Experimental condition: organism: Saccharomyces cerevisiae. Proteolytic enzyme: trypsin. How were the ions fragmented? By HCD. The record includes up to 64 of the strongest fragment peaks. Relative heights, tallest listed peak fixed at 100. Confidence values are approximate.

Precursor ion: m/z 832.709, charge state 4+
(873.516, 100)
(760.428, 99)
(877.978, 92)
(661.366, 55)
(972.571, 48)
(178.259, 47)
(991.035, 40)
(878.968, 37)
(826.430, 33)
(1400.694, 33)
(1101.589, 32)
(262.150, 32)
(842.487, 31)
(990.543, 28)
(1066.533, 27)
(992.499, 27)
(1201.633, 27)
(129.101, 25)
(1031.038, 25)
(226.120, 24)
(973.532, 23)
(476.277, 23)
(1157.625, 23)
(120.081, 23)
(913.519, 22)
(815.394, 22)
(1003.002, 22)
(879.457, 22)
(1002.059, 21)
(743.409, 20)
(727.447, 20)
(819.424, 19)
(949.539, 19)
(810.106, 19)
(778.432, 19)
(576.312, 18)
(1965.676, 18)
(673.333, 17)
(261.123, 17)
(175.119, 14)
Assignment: ILKPYLSLHEM[Oxidation]TIQAPAGFTQVLVNATLSR
ID confidence: 90%
Lower-ranked matches: none in contention
Modified residues: oxidation on M11; Chemical formula: C151H247N39O43S; Theoretical neutral mass: 3326.8061 Da; Share of listed intensity explained: 47%; Cleavages seen: 11 of 29; Neutral mass: 3326.807 Da
Annotation:
m/z 873.52: y8
m/z 760.43: y7
m/z 877.98: b15^2
m/z 661.37: y6
m/z 972.57: y9
m/z 262.15: y2
m/z 990.54: b18^2
m/z 226.12: internal-PAG
m/z 476.28: y4
m/z 120.08: imm F
m/z 743.41: b20^3
m/z 778.43: b13^2
m/z 261.12: internal-PY
m/z 175.12: y1